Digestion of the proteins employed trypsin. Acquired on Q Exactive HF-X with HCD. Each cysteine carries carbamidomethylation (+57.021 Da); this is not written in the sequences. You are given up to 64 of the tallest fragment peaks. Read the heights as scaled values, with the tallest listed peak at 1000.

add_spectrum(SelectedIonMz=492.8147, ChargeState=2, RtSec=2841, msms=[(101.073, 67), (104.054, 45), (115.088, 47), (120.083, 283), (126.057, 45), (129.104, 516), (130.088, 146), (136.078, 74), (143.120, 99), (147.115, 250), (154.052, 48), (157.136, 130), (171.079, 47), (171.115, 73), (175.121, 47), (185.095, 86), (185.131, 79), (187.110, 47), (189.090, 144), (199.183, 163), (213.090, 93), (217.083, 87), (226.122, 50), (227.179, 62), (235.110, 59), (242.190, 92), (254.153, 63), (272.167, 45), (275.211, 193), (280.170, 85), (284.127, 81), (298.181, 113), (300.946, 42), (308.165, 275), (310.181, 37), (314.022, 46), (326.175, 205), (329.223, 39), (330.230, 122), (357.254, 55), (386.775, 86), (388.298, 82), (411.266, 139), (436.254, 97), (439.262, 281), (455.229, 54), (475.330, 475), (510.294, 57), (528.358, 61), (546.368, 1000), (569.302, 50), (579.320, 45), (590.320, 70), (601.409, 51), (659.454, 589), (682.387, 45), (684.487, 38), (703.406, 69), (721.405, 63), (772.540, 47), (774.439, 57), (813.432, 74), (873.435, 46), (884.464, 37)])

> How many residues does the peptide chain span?
The peptide has 9 residues.

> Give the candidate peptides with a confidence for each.
[-17.0265]-QTILASLKK
Probability correct: 0.99
Other possibilities: n/a

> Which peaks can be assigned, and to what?
101.073	immonium Q
129.104	y1-18
130.088	y1-17
147.115	y1
157.136	internal-LA-28
185.095	a2
185.131	internal-LA
199.183	internal-IL-28
213.090	b2
227.179	internal-IL
242.190	internal-LK
254.153	internal-LAS-18
272.167	internal-LAS
275.211	y2
298.181	a3
308.165	b3-18
326.175	b3
329.223	internal-SLK
330.230	y6(2+)
386.775	y7(2+)
388.298	y3
411.266	a4
439.262	b4
475.330	y4
510.294	b5
528.358	y5-18
546.368	y5
579.320	b6-18
659.454	y6
772.540	y7

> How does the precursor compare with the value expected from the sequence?
Calc. m/z 492.8080, error +13.5 ppm.

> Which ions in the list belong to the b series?
b2, b3, b4 and b5.

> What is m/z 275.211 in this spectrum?
At m/z 275.211 the ion is y2, which denotes the last 2 residues (KK), charge 1+.

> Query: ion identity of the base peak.
It is y5 at m/z 546.368: the last 5 residues (ASLKK), charge 1+.